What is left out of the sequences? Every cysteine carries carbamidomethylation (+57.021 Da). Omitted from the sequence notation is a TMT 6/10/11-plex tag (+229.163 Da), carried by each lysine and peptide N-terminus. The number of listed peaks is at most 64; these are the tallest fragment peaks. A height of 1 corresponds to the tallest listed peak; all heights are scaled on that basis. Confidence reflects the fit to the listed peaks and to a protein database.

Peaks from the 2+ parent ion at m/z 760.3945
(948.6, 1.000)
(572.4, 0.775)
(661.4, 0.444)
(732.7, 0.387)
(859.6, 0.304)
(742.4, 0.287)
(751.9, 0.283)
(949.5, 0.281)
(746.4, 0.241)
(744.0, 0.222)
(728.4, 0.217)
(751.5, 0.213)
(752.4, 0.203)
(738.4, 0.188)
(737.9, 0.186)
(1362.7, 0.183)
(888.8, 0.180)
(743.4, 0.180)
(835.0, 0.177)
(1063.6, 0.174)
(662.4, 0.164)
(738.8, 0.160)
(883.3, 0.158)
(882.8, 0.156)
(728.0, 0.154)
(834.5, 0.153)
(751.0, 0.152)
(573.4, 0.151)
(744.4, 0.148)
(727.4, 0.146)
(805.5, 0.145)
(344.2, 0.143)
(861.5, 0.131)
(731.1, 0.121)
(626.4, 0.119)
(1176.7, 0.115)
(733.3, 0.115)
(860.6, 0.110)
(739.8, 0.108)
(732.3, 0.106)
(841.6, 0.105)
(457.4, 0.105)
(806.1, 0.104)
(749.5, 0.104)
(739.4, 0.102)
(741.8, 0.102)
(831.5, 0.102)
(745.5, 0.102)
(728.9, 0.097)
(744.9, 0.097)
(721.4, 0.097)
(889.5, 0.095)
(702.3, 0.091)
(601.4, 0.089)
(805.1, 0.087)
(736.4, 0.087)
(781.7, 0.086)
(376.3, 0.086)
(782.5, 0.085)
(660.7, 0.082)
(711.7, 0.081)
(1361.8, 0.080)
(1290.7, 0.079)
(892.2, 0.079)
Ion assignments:
  661.4 y7
  861.5 y9
  948.6 y10
  1063.6 y11
  1176.7 y12
  344.2 b1
  457.4 b2
  572.4 b3
  746.4 b5
  859.6 b6
  728.4 b5-H2O
  841.6 b6-H2O
  831.5 a6
  751.5 precursor-H2O 2+
  573.4 b3 13C
  662.4 y7 13C
  860.6 b6 13C
  949.5 y10 13C
Call: NIDSSIPSGSTGR
P(correct): 0.99
Could also be: none
Elemental formula: C59[13C]4H107N18[15N]O24; Monoisotopic mass: 1518.7841 Da; Precursor mass error: -6.3 ppm; Explained intensity: 43%; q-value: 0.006; Observed mass: 1518.774 Da; Peptide ends: one end was not made by the enzyme; Residues whose order the peaks leave open: P7-R13

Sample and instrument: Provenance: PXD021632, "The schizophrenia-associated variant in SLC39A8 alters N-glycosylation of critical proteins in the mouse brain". The study asks whether the schizophrenia-associated A391T variant of the manganese transporter SLC39A8 changes protein N-glycosylation in the brain, using homozygous knock-in mice compared with wild type. Cortex N-glycopeptides from several mice were enriched, TMT-labelled, pooled and fractionated by high-pH reversed phase. These runs are fractions of one multiplexed pool. Sample conditions: organism: Mus musculus; material: cerebral cortex; time: adult; extract: N-glycopeptides (HILIC and multi-lectin enrichment, PNGase F deglycosylated); fraction: 12. Cleavage enzyme: trypsin. Instrument: Orbitrap Fusion Lumos (fragmentation by CID). MS2 resolution: low (0.5 m/z tolerance).